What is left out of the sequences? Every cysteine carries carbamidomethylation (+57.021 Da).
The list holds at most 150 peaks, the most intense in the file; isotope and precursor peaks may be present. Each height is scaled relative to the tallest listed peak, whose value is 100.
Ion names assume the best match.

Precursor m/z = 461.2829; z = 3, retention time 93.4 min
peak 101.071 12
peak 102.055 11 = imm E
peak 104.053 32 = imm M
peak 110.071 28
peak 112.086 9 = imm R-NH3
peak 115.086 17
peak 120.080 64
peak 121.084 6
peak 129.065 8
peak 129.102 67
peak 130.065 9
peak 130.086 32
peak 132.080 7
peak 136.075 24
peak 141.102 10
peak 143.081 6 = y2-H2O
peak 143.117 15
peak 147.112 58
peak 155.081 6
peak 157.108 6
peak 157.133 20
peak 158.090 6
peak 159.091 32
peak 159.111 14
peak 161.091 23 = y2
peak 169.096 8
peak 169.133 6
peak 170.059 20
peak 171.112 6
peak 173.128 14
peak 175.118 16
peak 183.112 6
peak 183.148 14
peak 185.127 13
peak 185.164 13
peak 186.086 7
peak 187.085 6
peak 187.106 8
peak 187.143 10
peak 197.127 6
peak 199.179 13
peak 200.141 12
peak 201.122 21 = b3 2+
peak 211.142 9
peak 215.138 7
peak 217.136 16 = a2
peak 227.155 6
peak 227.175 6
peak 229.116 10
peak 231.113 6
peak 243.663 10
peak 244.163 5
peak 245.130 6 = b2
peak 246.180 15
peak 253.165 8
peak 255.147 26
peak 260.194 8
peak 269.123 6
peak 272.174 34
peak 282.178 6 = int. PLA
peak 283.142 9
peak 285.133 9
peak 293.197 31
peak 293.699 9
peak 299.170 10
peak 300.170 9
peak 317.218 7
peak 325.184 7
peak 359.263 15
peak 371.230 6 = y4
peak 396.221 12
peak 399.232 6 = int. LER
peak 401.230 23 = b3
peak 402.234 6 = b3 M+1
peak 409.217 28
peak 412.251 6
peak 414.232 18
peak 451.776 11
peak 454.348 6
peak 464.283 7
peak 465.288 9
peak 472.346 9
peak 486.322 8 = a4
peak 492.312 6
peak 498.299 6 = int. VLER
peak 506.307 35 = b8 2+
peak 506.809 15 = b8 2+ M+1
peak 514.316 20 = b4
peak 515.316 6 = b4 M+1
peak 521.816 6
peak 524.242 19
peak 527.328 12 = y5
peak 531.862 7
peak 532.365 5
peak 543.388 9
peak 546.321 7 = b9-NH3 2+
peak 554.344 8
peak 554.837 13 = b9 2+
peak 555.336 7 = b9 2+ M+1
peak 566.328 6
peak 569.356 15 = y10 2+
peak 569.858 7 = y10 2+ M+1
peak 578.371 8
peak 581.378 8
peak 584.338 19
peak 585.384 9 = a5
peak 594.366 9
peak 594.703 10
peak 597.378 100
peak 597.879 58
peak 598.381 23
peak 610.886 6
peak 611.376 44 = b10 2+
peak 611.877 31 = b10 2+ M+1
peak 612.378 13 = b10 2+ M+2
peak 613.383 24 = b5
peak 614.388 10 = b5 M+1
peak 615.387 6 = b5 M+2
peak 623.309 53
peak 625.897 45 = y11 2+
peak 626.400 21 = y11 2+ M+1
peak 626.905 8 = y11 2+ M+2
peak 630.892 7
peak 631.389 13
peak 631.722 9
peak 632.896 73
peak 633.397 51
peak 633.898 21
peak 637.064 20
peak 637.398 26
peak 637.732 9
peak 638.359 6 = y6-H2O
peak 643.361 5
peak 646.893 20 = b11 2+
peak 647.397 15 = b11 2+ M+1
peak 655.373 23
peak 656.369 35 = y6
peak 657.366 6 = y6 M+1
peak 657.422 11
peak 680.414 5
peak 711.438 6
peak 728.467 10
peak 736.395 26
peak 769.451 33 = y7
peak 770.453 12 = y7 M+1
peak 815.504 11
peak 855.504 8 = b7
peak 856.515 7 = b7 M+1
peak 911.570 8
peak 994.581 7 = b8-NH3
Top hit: MLRIVLERPLAA
Reliability: 99%
Theoretical neutral mass: 1380.8275 Da
Precursor mass error: -0.5 ppm
Explained intensity: 29%
Bond coverage: 11 of 11
Order not shown by the fragments: none

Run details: Digestion protease: trypsin. Acquisition details: instrument Q Exactive Plus, fragmentation HCD.